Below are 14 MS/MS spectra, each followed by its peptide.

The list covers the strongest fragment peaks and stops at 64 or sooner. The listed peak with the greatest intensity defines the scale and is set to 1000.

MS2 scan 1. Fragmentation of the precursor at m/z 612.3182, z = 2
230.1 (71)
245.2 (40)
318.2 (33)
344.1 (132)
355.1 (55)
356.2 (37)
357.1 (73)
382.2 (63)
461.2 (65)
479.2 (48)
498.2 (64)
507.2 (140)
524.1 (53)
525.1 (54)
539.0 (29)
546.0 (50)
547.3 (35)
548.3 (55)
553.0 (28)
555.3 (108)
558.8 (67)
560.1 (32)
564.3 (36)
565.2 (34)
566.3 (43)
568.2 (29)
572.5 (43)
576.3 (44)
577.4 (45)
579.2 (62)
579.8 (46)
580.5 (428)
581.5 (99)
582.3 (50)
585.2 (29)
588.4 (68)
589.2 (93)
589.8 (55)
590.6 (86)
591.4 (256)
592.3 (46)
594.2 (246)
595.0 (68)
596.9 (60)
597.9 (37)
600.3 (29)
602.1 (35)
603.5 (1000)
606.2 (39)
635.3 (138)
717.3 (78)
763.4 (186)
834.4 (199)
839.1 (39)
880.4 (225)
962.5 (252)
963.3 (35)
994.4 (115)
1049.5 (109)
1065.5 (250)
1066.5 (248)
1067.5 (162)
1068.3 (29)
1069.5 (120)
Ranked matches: {"[+229.1629]-NYQQAQSR": "very strong"}
Calculated mass: 1222.6257 Da | Intensity explained: 41% | Bond coverage: 7 of 7 | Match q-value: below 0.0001 | Protein: Growth factor receptor-bound protein 7 (Grb7, Q9QZC5) | Residues: 348-355 | Organism: Rattus norvegicus | Observed mass: 1222.622 Da
Peak labels: 344.1 b1, 461.2 y4, 479.2 a2, 507.2 b2, 589.2 y5, 603.5 prec-H2O++, 635.3 b3, 717.3 y6, 763.4 b4, 834.4 b5, 880.4 y7, 962.5 b6, 963.3 b6 iso1, 1049.5 b7

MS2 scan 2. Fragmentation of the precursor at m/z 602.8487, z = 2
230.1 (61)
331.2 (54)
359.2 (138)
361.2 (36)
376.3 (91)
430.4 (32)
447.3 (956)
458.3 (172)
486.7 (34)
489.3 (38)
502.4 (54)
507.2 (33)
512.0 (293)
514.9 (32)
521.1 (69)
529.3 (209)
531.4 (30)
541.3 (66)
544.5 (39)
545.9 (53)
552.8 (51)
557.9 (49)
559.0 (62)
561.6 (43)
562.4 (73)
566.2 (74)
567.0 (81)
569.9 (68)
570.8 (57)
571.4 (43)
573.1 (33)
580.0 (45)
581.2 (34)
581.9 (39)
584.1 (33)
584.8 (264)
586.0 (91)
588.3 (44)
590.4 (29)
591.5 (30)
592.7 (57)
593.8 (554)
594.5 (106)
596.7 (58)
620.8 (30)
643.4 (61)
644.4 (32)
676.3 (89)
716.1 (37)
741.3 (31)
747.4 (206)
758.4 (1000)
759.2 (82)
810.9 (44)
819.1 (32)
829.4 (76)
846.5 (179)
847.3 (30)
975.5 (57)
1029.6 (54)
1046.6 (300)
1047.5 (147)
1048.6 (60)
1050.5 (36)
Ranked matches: {"[+229.1629]-EVANDAK[+229.1629]": "very strong"}
Calculated mass: 1203.6865 Da | Intensity explained: 56% | Bond coverage: 6 of 6 | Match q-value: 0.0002 | Protein: Polymeric immunoglobulin receptor (Pigr, P15083) | Residues: 262-268 | Organism: Rattus norvegicus | Observed mass: 1203.683 Da
Peak labels: 331.2 a1, 359.2 b1, 376.3 y1, 447.3 y2, 458.3 b2, 529.3 b3, 562.4 y3, 593.8 prec-H2O++, 643.4 b4, 644.4 b4 iso1, 676.3 y4, 741.3 b5-NH3, 747.4 y5, 758.4 b5, 759.2 b5 iso1, 846.5 y6, 847.3 y6 iso1

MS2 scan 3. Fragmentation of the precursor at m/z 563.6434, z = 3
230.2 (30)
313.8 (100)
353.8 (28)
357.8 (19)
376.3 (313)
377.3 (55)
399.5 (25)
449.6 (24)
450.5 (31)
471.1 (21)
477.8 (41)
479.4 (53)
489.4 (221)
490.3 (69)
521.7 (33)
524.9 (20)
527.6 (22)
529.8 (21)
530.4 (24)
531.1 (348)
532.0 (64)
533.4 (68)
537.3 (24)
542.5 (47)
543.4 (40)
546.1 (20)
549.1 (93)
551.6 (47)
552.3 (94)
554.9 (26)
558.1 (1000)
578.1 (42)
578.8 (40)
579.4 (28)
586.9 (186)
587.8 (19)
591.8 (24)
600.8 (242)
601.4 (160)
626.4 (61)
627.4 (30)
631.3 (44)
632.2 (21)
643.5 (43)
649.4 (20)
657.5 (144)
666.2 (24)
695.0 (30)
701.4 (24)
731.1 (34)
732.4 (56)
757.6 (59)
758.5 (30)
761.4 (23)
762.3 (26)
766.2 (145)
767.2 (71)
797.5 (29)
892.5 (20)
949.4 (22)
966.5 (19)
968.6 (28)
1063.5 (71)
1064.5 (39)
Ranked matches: {"[+229.1629]-AGTTATC[+57.0215]GNHIK[+229.1629]": "very strong"}
Calculated mass: 1687.9081 Da | Intensity explained: 54% | Bond coverage: 8 of 11 | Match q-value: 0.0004 | Observed mass: 1687.908 Da
Peak labels: 313.8 y3++, 376.3 y1, 377.3 y1 iso1, 479.4 y6++, 489.4 y2, 490.3 y2 iso1, 529.8 y7++, 558.1 prec-H2O+++, 600.8 b10++, 626.4 y3, 627.4 y3 iso1, 631.3 b5, 632.2 b5 iso1, 657.5 b11++ or y10-H2O++, 695.0 y11++, 732.4 b6, 797.5 y5, 892.5 b7, 949.4 b8, 1063.5 b9, 1064.5 b9 iso1

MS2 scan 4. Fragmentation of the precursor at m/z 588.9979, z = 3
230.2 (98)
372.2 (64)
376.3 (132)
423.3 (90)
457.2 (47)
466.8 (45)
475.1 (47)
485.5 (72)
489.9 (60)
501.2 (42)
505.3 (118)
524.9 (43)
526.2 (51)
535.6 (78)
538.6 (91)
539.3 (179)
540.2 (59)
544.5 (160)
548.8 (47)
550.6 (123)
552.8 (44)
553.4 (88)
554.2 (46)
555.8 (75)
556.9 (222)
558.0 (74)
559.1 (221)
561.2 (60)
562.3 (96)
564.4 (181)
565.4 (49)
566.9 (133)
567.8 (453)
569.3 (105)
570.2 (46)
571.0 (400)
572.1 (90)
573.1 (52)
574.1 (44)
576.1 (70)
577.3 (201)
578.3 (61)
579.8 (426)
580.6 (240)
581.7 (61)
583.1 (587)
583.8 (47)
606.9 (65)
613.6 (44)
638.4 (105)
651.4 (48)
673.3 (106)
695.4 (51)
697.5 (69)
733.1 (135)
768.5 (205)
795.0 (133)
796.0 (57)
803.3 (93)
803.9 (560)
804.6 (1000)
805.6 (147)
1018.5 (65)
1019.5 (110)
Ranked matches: {"[+229.1629]-AAPRPSASC[+57.0215]VYK[+229.1629]": "very strong"}
Calculated mass: 1763.9758 Da | Intensity explained: 22% | Bond coverage: 6 of 11 | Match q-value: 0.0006 | Protein: Vitamin K-dependent gamma-carboxylase (Ggcx, O88496) | Residues: 335-346 | Organism: Rattus norvegicus | Observed mass: 1763.972 Da
Peak labels: 372.2 b2, 376.3 y1, 539.3 y2, 540.2 y2 iso1, 564.4 b9++, 571.0 y8++, 583.1 prec-H2O+++, 638.4 y3, 695.4 b11++, 697.5 y10++, 733.1 y11++

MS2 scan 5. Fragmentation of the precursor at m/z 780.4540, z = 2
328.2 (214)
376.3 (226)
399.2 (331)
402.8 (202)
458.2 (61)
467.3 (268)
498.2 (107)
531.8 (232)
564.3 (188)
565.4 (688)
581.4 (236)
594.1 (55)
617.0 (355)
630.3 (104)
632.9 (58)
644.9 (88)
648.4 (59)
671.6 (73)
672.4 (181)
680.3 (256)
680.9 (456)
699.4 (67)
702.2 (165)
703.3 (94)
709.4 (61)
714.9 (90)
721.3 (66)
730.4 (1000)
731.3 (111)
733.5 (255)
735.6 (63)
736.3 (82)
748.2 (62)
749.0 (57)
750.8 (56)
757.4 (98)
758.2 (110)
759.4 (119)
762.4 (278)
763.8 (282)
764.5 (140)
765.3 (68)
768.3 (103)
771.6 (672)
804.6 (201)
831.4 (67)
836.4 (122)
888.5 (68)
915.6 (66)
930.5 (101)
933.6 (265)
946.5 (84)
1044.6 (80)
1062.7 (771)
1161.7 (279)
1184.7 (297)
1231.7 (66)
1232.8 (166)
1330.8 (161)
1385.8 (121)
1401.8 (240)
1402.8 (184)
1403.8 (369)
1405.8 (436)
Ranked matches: {"[+229.1629]-VELQQEVEK[+229.1629]": "strong"}
Calculated mass: 1558.8972 Da | Intensity explained: 13% | Bond coverage: 5 of 8 | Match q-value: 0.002 | Protein: MAF bZIP transcription factor K (Mafk, A0ABK0LKJ2) | Residues: 120-128 | Organism: Rattus norvegicus | Observed mass: 1558.893 Da
Peak labels: 376.3 y1, 458.2 b2, 699.4 b4, 733.5 y4, 771.6 prec-H2O++, 1184.7 b8, 1231.7 y8

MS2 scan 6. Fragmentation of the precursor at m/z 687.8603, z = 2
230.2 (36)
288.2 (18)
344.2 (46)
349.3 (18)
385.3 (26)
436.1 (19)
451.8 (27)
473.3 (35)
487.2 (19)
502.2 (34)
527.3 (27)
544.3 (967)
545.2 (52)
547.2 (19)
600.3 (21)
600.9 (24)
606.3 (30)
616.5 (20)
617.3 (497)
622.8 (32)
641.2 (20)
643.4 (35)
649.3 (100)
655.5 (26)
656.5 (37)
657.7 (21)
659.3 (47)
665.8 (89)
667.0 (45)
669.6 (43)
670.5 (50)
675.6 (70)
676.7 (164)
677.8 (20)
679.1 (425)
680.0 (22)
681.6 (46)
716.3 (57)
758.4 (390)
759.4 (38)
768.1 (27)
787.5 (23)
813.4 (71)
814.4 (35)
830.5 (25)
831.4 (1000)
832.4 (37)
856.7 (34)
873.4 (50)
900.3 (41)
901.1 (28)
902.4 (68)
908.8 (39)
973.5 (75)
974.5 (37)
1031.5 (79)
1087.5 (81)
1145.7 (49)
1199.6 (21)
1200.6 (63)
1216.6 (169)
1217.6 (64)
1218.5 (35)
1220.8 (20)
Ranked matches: {"[+229.1629]-NGTDVDAANLR": "very strong"}
Calculated mass: 1373.7102 Da | Intensity explained: 71% | Bond coverage: 9 of 10 | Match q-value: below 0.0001 | Protein: Caspase-3 (Casp3, P55213) | Residues: 65-75 | Organism: Rattus norvegicus | Observed mass: 1373.706 Da
Peak labels: 288.2 y2, 344.2 b1, 385.3 y3-NH3, 473.3 y4, 502.2 b3, 527.3 y5-NH3, 544.3 y5, 545.2 y5 iso1, 600.3 b4-NH3, 617.3 b4, 659.3 y6, 679.1 prec-H2O++, 716.3 b5, 758.4 y7, 759.4 y7 iso1, 813.4 b6-H2O, 831.4 b6, 832.4 b6 iso1, 873.4 y8, 902.4 b7, 973.5 b8, 1031.5 y10, 1087.5 b9, 1200.6 b10

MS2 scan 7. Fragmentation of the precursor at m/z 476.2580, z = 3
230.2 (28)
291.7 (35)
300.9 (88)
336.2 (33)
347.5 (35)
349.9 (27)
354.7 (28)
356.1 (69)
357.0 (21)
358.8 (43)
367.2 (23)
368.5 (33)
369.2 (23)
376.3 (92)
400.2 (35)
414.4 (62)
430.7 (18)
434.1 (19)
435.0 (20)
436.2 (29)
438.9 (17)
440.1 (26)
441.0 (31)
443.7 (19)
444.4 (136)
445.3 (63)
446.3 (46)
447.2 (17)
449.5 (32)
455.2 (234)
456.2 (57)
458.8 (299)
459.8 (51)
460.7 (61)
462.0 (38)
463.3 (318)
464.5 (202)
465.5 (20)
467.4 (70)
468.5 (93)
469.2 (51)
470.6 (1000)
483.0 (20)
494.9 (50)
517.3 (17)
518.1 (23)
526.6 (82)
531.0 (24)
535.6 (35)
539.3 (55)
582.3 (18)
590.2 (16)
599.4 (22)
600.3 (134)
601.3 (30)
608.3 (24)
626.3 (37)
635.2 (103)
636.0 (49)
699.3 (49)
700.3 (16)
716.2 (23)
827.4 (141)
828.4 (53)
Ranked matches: {"[+229.1629]-HTAC[+57.0215]QHSK[+229.1629]": "very strong"}
Calculated mass: 1425.7553 Da | Intensity explained: 45% | Bond coverage: 6 of 7 | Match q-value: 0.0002 | Protein: Pogo transposable element derived with ZNF domain (Pogz, A0ABK0LDR4) | Residues: 1299-1306 | Organism: Rattus norvegicus | Observed mass: 1425.752 Da
Peak labels: 300.9 y3++, 367.2 b1, 376.3 y1, 463.3 y2, 470.6 prec-H2O+++, 526.6 b7++, 539.3 b3, 600.3 y3, 601.3 y3 iso1, 699.3 b4, 700.3 b4 iso1, 827.4 b5, 828.4 b5 iso1

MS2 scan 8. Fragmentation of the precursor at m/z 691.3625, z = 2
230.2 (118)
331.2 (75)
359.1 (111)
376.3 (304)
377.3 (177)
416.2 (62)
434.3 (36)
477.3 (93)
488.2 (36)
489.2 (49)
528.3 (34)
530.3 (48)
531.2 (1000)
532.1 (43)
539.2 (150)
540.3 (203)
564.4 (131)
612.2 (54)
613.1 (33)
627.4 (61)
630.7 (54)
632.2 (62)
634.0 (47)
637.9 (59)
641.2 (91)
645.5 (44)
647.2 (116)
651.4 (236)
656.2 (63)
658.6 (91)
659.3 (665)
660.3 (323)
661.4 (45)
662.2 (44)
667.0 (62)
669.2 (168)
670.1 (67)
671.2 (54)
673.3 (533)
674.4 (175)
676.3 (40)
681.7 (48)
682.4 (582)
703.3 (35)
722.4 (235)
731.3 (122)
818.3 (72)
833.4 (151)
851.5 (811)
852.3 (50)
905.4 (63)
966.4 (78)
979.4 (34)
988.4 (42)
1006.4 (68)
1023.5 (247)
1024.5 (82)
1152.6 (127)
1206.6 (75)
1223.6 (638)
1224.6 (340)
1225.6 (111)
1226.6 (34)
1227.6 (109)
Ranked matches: {"[+229.1629]-EGDEASSTK[+229.1629]": "very strong"}
Calculated mass: 1380.7138 Da | Intensity explained: 47% | Bond coverage: 8 of 8 | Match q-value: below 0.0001 | Observed mass: 1380.710 Da
Peak labels: 331.2 a1, 359.1 b1, 376.3 y1, 416.2 b2, 477.3 y2, 531.2 b3, 532.1 b3 iso1, 564.4 y3, 651.4 y4, 682.4 prec-H2O++, 703.3 a5, 722.4 y5, 731.3 b5, 818.3 b6, 833.4 y6-H2O, 851.5 y6, 852.3 y6 iso1, 905.4 b7, 966.4 y7, 988.4 b8-H2O, 1006.4 b8, 1023.5 y8, 1024.5 y8 iso1

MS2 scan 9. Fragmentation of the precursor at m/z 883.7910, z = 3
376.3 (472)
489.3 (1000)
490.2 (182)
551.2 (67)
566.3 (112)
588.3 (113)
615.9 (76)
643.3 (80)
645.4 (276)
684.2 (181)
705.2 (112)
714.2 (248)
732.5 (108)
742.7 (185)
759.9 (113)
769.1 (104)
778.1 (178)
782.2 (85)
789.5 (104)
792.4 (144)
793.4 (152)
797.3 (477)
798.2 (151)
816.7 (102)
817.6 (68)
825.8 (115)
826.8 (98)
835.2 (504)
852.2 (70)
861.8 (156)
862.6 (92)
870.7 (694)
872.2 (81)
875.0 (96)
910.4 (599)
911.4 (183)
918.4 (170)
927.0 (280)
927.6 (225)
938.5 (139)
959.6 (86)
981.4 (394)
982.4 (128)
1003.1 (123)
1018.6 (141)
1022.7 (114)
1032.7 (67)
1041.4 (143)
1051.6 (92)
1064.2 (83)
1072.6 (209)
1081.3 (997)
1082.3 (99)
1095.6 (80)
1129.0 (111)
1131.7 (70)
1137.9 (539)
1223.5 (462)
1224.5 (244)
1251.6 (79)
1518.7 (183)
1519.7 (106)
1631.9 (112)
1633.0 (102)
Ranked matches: {"[+42.0106]-M[+15.9949]ESYDIIANQPVVIDNGSGVIK[+229.1629]": "very strong"}
Calculated mass: 2648.3570 Da | Intensity explained: 79% | Bond coverage: 16 of 21 | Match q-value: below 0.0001 | Observed mass: 2648.351 Da
Peak labels: 376.3 y1, 489.3 y2, 490.2 y2 iso1, 551.2 b4-H2O, 566.3 y9++, 588.3 y3, 615.9 y10++, 645.4 y4, 684.2 b5, 705.2 y12-H2O++, 714.2 y12++, 732.5 y5, 759.9 b13++, 778.1 y13++, 789.5 y6, 797.3 b6, 798.2 b6 iso1, 816.7 b14++, 835.2 y14++, 870.7 y15++, 910.4 b7, 911.4 b7 iso1, 927.0 y16++, 959.6 b17++, 981.4 b8, 982.4 b8 iso1, 1003.1 b18++, 1018.6 y8, 1022.7 b19-H2O++, 1041.4 y18++, 1081.3 b20++, 1095.6 b9, 1131.7 y9, 1137.9 b21++, 1223.5 b10, 1224.5 b10 iso1, 1518.7 b13, 1519.7 b13 iso1, 1631.9 b14, 1633.0 b14 iso1

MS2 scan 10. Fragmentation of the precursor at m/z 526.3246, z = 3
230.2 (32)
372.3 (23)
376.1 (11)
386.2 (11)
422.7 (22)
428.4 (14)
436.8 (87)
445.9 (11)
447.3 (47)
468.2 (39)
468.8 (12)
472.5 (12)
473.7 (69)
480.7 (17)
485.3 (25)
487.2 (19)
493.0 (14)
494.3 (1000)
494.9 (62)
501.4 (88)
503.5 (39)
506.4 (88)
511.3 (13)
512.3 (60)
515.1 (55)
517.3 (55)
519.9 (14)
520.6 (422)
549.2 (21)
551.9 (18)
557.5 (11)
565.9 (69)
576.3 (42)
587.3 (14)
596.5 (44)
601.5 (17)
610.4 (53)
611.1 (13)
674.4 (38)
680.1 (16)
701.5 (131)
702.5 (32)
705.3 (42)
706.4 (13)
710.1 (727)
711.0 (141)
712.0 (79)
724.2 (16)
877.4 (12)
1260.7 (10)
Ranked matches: {"[+229.1629]-RK[+229.1629]EEEAK[+229.1629]": "very strong"}
Calculated mass: 1575.9553 Da | Intensity explained: 22% | Bond coverage: 5 of 6 | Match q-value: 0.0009 | Protein: Nucleobindin-2 (Nucb2, Q9JI85) | Residues: 200-206 | Organism: Rattus norvegicus | Observed mass: 1575.952 Da
Peak labels: 372.3 b2++, 436.8 b3++, 447.3 y2, 501.4 b4++, 520.6 prec-H2O+++, 565.9 b5++, 576.3 y3, 596.5 y6++, 705.3 y4, 706.4 y4 iso1

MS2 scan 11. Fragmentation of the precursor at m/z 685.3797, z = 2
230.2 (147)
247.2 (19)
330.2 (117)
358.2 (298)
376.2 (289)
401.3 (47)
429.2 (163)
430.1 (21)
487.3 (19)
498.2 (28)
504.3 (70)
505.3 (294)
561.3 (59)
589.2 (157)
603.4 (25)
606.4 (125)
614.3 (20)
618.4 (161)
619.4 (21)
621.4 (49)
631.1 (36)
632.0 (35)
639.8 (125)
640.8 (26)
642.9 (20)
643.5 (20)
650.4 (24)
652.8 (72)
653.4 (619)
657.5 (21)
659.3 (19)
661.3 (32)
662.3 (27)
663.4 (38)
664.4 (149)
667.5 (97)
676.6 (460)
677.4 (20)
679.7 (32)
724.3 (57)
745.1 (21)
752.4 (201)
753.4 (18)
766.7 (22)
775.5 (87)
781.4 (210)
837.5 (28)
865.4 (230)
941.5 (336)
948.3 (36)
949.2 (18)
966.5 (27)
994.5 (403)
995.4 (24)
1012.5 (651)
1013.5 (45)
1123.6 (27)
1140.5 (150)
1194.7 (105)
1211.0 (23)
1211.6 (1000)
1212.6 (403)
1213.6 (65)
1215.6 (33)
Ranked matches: {"[+229.1629]-QAC[+57.0215]YIEK[+229.1629]": "very strong"}
Calculated mass: 1368.7477 Da | Intensity explained: 52% | Bond coverage: 6 of 6 | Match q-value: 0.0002 | Protein: Annexin A1 (Anxa1, P07150) | Residues: 10-16 | Organism: Rattus norvegicus | Observed mass: 1368.745 Da
Peak labels: 330.2 a1, 358.2 b1, 376.2 y1, 401.3 a2, 429.2 b2, 430.1 b2 iso1, 487.3 y2-H2O, 505.3 y2, 561.3 a3, 589.2 b3, 618.4 y3, 619.4 y3 iso1, 676.6 prec-H2O++, 752.4 b4, 753.4 b4 iso1, 781.4 y4, 837.5 a5, 865.4 b5, 941.5 y5, 966.5 a6, 994.5 b6, 1012.5 y6, 1013.5 y6 iso1

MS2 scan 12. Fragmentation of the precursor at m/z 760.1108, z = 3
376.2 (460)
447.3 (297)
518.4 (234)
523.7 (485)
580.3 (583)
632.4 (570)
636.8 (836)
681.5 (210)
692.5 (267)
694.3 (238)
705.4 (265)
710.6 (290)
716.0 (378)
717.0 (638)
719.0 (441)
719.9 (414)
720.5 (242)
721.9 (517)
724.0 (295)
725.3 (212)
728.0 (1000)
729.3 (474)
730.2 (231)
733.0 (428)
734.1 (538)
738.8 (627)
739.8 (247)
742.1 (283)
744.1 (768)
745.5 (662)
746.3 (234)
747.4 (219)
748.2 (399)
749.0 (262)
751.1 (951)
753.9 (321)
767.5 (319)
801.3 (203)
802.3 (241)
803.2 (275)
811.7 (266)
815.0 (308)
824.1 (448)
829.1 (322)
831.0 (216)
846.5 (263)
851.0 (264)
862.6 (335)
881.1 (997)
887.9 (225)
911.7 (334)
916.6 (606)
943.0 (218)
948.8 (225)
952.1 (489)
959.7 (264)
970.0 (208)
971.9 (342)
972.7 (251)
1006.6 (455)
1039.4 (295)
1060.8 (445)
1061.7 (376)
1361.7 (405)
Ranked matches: {"[+229.1629]-K[+229.1629]C[+57.0215]LGELIC[+57.0215]TLNAAK[+229.1629]": "very strong"}
Calculated mass: 2277.3157 Da | Intensity explained: 37% | Bond coverage: 10 of 13 | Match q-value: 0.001 | Observed mass: 2277.311 Da
Peak labels: 376.2 y1, 447.3 y2, 518.4 y3, 523.7 b5++, 580.3 b6++, 632.4 y4, 636.8 b7++, 681.5 y10++, 717.0 b8++, 745.5 y5, 746.3 y5 iso1, 767.5 b9++, 824.1 b10++, 846.5 y6, 881.1 b11++, 916.6 b12++, 943.0 b13-H2O++, 952.1 b13++, 1006.6 y7, 1361.7 y10

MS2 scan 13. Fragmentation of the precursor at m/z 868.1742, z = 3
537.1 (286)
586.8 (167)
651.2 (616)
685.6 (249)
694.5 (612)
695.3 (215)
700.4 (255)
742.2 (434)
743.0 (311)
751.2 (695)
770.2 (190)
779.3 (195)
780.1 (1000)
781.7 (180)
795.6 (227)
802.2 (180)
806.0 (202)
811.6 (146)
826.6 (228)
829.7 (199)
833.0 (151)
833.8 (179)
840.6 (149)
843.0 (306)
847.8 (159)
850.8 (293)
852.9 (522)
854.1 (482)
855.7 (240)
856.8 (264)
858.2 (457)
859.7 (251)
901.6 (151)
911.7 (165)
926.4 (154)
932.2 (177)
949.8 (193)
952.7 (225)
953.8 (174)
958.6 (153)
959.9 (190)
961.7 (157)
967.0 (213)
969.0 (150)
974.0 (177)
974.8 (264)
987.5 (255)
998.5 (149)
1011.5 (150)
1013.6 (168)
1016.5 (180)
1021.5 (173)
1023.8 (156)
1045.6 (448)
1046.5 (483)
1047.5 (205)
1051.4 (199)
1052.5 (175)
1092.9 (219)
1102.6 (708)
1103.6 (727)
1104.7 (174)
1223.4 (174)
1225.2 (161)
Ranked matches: {"[+229.1629]-LK[+229.1629]QPFVESLGPFTPAIFPR": "very strong"}
Calculated mass: 2601.5089 Da | Intensity explained: 18% | Bond coverage: 5 of 18 | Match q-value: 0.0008 | Protein: Angiotensinogen (Agt, P01015) | Residues: 209-227 | Organism: Rattus norvegicus | Observed mass: 2601.501 Da
Peak labels: 694.5 b8++, 700.4 y6 or b2, 751.2 b9++, 901.6 b12++, 1045.6 y9, 1092.9 b16++, 1102.6 y10

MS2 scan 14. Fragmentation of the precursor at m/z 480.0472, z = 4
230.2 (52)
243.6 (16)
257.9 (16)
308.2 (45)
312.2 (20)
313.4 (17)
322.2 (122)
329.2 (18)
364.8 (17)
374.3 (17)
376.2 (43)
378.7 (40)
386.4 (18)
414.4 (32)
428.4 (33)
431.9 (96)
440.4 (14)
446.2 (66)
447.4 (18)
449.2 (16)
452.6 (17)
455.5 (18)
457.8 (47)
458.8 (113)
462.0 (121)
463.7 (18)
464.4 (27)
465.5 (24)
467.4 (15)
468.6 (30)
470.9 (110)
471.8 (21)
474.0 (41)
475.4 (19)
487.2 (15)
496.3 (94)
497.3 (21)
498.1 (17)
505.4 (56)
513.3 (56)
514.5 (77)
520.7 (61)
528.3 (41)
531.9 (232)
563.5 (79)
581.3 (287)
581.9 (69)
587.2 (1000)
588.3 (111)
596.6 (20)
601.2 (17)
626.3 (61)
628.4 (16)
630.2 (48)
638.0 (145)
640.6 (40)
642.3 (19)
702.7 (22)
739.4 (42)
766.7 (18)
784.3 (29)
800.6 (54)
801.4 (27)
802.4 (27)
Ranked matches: {"[+229.1629]-RQEIVAEK[+229.1629]EK[+229.1629]": "very strong"}
Calculated mass: 1916.1663 Da | Intensity explained: 28% | Bond coverage: 6 of 9 | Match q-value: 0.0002 | Protein: Coronin (Coro1c, A6J220) | Residues: 205-214 | Organism: Rattus norvegicus | Observed mass: 1916.160 Da
Peak labels: 322.2 b3++, 376.2 y1, 428.4 b5++, 431.9 y3++, 496.3 b2-H2O or y4++, 505.4 y2, 531.9 y5++, 581.3 y6++, 638.0 y7++, 739.4 b4-NH3

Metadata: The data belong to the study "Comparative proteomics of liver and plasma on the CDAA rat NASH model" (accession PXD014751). The sample analysed here came from Rattus norvegicus. Sample conditions: strain: Han Wistar (RjHan:WI); time: 12 weeks on diet; diet: CDAA and CSAA animals mixed in one TMT plex. Protease: trypsin. The instrument in this experiment was Orbitrap Fusion Lumos; ions were fragmented by CID. The fragment scans are low resolution (about ±0.5 m/z).